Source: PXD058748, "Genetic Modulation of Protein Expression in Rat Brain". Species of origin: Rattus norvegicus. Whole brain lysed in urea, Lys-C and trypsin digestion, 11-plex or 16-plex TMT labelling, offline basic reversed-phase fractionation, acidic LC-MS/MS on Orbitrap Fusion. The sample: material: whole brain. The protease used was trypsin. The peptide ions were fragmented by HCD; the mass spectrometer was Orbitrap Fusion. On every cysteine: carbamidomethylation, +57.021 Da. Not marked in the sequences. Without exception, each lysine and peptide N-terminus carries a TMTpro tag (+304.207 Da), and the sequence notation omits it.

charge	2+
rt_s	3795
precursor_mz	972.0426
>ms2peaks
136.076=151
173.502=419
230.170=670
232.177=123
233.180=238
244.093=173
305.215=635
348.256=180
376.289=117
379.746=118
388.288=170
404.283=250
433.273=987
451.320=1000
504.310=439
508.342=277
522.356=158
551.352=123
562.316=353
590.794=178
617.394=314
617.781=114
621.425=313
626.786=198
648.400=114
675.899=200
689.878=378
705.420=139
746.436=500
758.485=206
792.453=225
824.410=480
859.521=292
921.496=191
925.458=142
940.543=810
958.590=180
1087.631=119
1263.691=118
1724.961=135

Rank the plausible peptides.
QAIELVESGGM(+15.99)GK (almost certain, 99%)

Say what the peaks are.
451.320: y1
508.342: y2
433.273: b1
504.310: b2
617.394: b3
746.436: b4
859.521: b5
958.590: b6
1087.631: b7
648.400: y4-CH4SO
705.420: y5-CH4SO
792.453: y6-CH4SO
921.496: y7-CH4SO
305.215: cleaved tag

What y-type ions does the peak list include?
y1 and y2.